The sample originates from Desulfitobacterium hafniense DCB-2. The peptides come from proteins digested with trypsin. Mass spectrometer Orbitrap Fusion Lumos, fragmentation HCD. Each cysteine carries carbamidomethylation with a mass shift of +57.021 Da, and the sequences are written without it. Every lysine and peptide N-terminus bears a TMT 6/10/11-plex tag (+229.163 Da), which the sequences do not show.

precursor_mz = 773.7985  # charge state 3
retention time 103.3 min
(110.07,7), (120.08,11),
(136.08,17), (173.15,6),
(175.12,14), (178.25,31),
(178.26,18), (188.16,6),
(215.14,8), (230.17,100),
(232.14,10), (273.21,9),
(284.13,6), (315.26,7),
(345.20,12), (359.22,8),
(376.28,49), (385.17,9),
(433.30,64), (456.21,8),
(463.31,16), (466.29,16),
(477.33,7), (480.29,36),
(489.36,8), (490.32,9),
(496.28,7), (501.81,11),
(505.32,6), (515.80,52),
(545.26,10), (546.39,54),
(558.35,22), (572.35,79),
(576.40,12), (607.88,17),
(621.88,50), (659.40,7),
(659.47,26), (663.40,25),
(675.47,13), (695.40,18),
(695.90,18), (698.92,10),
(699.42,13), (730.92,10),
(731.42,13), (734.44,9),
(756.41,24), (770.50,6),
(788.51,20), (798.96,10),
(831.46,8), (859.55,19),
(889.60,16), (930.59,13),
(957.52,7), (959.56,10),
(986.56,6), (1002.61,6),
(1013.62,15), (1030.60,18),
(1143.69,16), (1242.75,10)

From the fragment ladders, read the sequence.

Precursor record: m/z 773.7985 | charge 3+ | neutral mass 2318.374 Da.

With water plus a proton (19.018) as the starting point, the y ladder from the C-terminus reads:
y1 376.28: +357.26 = K(+229.16)
y2 433.30: +57.02 = G
y3 546.39: +113.09 = L/I
y4 659.47: +113.08 = L/I
y5 788.51: +129.04 = E
y6 859.55: +71.04 = A
y7 930.59: +71.04 = A
From the last y ion up to MH+: 1388.79 = a gap of unknown composition

b series, N-terminal end first, starting from the mass of a proton (1.007):
b1 345.20: +344.19 = D with the terminal +229.16
b ion 959.56: +614.36 = a gap of unknown composition
b ion 1030.60: +71.04 = A
b ion 1143.69: +113.09 = L/I
b ion 1242.75: +99.06 = V

Joining the ladders at b 1242.75 and y 930.59: 147.05 = M(+15.99)

Together the steps give D{614.36}ALVM(+15.99)AAELLGK, with each open stretch written as its mass. Each L may be isoleucine.

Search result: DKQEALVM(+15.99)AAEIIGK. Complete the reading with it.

614.36: K(+229.16)QE, 614.359 by calculation
Total: 2318.349 Da calculated, 2318.374 Da from the precursor.

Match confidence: 0.99
Ions assigned:
mz,ion
230.17,cleaved tag
345.20,b1+
376.28,y1+
433.30,y2+
480.29,b4++
515.80,b5++
546.39,y3+
572.35,b6++
621.88,b7++
659.47,y4+
695.40,b8++
695.90,b8++ iso1
730.92,b9++
731.42,b9++ iso1
770.50,y5-H2O+
788.51,y5+
859.55,y6+
930.59,y7+
959.56,b4+
1002.61,a5+
1013.62,y8-CH4SO+
1030.60,b5+
1143.69,b6+
1242.75,b7+